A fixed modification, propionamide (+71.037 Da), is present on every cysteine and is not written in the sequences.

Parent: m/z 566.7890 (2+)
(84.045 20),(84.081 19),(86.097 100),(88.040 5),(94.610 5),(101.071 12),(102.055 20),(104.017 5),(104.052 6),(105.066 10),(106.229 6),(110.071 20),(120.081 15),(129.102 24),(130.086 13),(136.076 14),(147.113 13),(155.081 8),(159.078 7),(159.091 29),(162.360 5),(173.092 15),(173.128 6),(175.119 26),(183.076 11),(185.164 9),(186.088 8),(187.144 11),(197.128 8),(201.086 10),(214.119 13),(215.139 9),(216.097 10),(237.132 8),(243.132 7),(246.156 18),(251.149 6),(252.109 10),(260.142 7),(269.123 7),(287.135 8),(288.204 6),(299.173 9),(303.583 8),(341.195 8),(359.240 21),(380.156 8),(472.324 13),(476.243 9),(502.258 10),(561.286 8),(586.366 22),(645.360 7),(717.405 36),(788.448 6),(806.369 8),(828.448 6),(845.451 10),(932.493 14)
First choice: EASQMNLLAR (90%)
Modifications: none | Chemical formula: C46H81N15O16S | Explained intensity: 48% | Protein match: Phosphatidylcholine:ceramide cholinephosphotransferase 1 (SGMS1, A0A3Q1M660) | Location: 358-367 | Species: Bos taurus | Residues the ladder does not order: E1-A2, S3-Q4
Assigned peaks: imm. E-H2O 84.045; imm. L/I 86.097; imm. Q 101.071; a1 102.055; imm. M 104.052; a2 173.092; y1 175.119; b2-H2O 183.076; b2 201.086; int SQ 216.097; y2 246.156; int ASQ-H2O 269.123; int ASQ 287.135; y3 359.240; y4 472.324; y5 586.366; y6 717.405; y8 932.493

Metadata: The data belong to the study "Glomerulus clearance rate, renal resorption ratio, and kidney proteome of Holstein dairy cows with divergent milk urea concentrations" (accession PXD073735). Taxonomy: Bos taurus. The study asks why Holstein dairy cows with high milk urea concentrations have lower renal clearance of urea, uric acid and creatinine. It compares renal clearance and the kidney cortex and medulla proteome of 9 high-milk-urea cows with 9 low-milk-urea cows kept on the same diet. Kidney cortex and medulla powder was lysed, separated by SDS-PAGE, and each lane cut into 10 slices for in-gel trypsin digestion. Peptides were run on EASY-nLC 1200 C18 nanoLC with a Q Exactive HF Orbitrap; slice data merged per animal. Cleavage enzyme: trypsin. The instrument used was Q Exactive HF.